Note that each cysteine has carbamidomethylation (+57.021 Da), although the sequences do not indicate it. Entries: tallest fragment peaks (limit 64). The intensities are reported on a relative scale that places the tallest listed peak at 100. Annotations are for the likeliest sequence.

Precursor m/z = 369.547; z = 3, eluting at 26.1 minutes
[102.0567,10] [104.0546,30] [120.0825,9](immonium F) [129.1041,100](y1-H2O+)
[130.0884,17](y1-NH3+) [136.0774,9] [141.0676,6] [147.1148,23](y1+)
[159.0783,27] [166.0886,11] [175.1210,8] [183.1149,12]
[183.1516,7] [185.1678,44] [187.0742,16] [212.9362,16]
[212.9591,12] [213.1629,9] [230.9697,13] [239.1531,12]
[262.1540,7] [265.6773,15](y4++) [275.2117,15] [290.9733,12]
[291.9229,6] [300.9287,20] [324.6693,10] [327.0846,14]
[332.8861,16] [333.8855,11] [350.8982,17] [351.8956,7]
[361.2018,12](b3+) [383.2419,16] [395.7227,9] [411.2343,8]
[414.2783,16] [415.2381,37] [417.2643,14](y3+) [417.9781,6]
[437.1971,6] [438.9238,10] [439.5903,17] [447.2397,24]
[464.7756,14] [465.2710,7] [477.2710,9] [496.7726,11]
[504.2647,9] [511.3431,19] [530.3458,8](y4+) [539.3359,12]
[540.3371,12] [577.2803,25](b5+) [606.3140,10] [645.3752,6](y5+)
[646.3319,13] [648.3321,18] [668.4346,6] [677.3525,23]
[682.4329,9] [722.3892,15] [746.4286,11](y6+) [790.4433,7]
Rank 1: RGFTN(deam)INRK 0.99
Mods: deamidation on N5
Calculated mass: 1105.5992 Da
Matched intensity: 25%
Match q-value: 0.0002

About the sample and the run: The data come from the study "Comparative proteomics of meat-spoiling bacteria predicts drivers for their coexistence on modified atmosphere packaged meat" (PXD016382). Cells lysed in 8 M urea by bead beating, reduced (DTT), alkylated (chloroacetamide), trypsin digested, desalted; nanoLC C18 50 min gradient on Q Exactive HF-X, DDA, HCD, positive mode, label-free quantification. Conditions of this sample: material: bacterial cells; medium: meat simulation medium; time: exponential growth phase. Proteolytic enzyme: trypsin. Peptides were fragmented with HCD and the spectra were recorded on Q Exactive HF-X.